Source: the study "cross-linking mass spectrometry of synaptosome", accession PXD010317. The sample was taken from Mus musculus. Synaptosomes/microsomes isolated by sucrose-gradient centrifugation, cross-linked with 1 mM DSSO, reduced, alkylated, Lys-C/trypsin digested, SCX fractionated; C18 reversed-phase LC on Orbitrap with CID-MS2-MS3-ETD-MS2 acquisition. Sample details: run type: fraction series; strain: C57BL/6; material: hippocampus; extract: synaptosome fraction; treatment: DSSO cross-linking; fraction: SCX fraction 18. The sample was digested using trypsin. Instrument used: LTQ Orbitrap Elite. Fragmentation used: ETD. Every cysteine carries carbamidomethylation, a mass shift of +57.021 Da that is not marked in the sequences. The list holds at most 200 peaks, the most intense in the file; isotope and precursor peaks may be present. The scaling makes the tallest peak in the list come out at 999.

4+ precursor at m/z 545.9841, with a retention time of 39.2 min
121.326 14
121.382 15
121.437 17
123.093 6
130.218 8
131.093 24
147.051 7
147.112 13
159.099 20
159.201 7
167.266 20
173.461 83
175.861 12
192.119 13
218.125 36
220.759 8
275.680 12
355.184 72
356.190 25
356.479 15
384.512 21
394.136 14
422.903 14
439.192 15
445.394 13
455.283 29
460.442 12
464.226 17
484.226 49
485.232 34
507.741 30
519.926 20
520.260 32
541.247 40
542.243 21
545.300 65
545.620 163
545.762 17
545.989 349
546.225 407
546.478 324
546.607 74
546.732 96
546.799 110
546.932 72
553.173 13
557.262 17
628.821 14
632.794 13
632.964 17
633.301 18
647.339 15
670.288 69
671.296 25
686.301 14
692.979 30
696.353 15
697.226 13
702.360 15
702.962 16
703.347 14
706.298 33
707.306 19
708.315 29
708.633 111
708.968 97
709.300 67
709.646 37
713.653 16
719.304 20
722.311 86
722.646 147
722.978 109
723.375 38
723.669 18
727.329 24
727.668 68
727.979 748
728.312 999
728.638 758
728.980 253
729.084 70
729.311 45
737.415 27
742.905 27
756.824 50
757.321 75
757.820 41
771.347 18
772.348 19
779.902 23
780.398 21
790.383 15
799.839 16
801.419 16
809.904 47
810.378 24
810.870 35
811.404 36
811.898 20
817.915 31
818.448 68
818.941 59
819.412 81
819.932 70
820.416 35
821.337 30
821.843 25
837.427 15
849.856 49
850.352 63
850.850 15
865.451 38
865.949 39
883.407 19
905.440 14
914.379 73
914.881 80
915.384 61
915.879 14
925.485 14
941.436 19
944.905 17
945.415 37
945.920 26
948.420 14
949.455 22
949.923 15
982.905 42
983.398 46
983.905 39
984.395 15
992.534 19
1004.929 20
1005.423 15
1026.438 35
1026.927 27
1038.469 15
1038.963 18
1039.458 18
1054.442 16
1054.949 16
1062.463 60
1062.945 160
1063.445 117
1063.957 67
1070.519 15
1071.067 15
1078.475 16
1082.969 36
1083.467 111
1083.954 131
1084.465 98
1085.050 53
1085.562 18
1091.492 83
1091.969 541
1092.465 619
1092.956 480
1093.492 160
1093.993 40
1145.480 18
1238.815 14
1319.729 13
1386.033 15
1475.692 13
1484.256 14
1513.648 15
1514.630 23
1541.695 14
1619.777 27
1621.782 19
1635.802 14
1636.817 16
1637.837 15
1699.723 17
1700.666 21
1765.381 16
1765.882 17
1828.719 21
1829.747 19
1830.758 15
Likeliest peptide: not identified
Precursor neutral mass: 2179.907 Da